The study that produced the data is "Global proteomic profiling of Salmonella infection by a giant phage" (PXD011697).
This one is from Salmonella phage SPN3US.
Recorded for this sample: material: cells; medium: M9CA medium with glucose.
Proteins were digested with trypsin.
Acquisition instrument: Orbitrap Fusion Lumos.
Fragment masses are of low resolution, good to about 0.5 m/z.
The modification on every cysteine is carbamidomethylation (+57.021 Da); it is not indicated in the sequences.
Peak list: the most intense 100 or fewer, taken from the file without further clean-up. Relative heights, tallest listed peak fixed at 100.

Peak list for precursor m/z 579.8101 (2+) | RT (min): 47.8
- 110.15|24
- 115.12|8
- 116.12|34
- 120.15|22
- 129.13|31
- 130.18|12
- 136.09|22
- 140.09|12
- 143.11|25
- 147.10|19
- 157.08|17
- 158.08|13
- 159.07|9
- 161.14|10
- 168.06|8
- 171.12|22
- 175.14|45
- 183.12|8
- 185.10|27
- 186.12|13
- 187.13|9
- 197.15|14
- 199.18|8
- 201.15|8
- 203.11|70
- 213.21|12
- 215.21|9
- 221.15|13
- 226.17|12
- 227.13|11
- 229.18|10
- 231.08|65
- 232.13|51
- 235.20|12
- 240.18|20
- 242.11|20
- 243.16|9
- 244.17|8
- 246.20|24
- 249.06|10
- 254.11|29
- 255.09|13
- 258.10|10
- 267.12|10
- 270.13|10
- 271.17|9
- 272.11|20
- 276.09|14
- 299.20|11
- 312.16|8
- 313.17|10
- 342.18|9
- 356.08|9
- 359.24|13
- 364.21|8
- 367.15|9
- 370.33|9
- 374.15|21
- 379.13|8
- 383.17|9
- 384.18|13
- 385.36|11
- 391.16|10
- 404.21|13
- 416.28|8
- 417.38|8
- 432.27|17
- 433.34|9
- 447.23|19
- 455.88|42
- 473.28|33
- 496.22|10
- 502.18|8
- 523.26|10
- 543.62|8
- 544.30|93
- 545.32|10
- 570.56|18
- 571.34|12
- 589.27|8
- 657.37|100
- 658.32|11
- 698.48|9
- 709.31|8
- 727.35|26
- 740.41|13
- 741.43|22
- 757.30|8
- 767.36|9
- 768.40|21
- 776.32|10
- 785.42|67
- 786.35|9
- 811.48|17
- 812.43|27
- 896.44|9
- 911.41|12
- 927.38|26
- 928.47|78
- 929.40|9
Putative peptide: TEE(+14.02)QLANIAR (0.90)
Calculated mass: 1157.6041 Da | Error: +1.4 ppm | Explained intensity: 39% | Backbone bonds with an ion: 8 of 9 | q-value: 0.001 | Neutral mass: 1157.606 Da | Order not fixed by the main ion series: T1-E2
Peak identities: 157.08 -> y1-H2O, 175.14 -> y1, 203.11 -> a2, 231.08 -> b2, 246.20 -> y2, 342.18 -> y3-NH3, 356.08 -> b3-H2O, 359.24 -> y3, 374.15 -> b3, 473.28 -> y4, 502.18 -> b4, 544.30 -> y5, 545.32 -> y5 13C, 657.37 -> y6, 658.32 -> y6 13C, 768.40 -> y7-NH3, 785.42 -> y7, 786.35 -> y7 13C, 896.44 -> b8-NH3, 928.47 -> y8, 929.40 -> y8 13C